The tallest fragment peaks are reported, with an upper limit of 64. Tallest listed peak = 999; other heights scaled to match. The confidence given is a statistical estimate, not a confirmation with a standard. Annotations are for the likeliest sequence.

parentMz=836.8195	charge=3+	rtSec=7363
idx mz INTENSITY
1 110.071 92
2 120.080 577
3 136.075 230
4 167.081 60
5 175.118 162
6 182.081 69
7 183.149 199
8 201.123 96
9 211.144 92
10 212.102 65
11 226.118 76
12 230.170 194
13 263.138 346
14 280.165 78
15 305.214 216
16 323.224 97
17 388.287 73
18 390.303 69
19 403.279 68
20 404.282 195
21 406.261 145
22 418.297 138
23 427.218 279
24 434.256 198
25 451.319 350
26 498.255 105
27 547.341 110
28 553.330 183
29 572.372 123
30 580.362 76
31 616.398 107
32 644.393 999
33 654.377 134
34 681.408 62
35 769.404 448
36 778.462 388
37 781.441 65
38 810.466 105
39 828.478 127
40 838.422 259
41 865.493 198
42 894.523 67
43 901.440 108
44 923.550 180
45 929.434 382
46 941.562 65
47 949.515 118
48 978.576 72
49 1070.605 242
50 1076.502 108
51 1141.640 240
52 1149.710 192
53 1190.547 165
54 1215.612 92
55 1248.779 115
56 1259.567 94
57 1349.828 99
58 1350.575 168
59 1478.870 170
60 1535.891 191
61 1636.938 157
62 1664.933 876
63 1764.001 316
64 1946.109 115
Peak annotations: immonium Y = 136.075, intact tag = 305.214, a1 = 406.261, internal PSLE = 427.218, b1 = 434.256, y1 = 451.319, internal PSLEA = 498.255, y2 = 580.362, a3 = 616.398, b3 = 644.393, y3 = 681.408, y4 = 778.462, b5-H2O = 810.466, b5 = 828.478, y5 = 865.493, b6-H2O = 923.550, b6 = 941.562, y6 = 978.576, b7 = 1070.605, b8 = 1141.640
Sequence: (tmtpro)-EPIPSLEAIYLLSPTEK(tmtpro)
Est. probability: 0.99
Mods: a TMTpro tag on the N-terminus and a TMTpro tag on K17; Residues the ladder does not order: P2-I3, P4-S5, I9-L11

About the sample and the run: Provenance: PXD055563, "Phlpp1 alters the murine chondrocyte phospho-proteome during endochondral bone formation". Sample origin: Mus musculus. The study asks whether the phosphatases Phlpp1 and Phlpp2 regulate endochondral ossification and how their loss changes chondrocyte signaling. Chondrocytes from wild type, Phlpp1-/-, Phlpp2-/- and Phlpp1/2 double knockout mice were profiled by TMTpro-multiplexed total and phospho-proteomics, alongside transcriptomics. Conditions of this sample: material: chondrocytes; extract: total protein (unenriched); fraction: 09. The proteins were cleaved with trypsin. Acquisition was done on Orbitrap Fusion Lumos.